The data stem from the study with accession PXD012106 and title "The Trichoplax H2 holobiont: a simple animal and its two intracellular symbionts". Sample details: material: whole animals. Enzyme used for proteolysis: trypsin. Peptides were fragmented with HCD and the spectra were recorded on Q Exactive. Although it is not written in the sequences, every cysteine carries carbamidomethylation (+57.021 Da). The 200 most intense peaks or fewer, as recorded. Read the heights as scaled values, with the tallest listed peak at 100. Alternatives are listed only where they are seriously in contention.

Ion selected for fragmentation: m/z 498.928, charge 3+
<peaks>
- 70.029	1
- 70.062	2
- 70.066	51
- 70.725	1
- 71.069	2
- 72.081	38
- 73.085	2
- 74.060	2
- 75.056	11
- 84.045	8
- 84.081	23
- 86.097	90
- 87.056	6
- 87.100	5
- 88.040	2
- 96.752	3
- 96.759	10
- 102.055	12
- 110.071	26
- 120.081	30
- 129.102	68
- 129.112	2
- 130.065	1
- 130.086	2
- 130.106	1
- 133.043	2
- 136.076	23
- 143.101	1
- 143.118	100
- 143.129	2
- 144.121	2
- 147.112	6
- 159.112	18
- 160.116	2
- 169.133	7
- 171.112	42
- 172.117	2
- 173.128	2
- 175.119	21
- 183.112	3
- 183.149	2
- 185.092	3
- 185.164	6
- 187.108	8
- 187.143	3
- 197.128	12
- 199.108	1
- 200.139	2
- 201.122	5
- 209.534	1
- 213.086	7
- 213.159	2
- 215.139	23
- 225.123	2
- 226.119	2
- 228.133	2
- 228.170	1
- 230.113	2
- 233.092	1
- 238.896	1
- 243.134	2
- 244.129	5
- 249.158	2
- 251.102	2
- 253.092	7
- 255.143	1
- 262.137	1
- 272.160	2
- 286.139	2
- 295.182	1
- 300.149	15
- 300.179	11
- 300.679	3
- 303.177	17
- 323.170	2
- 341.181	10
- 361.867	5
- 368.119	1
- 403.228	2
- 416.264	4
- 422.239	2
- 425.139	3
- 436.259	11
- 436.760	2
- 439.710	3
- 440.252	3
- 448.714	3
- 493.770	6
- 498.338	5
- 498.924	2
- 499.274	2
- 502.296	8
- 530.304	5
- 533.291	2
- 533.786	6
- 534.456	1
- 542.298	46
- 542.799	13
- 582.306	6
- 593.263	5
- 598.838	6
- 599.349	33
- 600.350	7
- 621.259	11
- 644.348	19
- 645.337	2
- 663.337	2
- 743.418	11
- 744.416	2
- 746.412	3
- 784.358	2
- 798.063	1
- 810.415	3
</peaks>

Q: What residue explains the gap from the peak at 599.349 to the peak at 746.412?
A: The residue mass of phenylalanine (F) is 147.068, which matches the gap of 147.063.

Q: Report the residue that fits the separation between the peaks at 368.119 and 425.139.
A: The residue mass of glycine (G) is 57.021, which matches the gap of 57.020.

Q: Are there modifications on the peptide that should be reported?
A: Nope.

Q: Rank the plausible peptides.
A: HDDGPVKFPVIDR
Confidence: high

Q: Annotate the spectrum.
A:
* 70.066 = P immonium
* 71.069 = P immonium isotope
* 72.081 = V immonium
* 73.085 = V immonium isotope
* 84.081 = K-NH3 immonium
* 86.097 = L/I immonium
* 87.100 = L/I immonium isotope
* 88.040 = D immonium
* 110.071 = H immonium
* 120.081 = F immonium
* 129.112 = R immonium
* 175.119 = y(1)
* 253.092 = b(2)
* 300.179 = y(5)^2+
* 300.679 = y(5)^2+ isotope
* 368.119 = b(3)
* 403.228 = y(3)
* 425.139 = b(4)
* 439.710 = b(8)-H2O^2+
* 448.714 = b(8)^2+
* 498.924 = p^3+
* 502.296 = y(4)
* 593.263 = a(6)
* 599.349 = y(5)
* 600.350 = y(5) isotope
* 621.259 = b(6)
* 746.412 = y(6)
Probable second peptide in the scan: GIELPDKVNNIGAR (3+, m/z 499.28): b(2) 171.112, y(3) 303.177, y(5) 530.304, y(6) 644.348, y(7) 743.418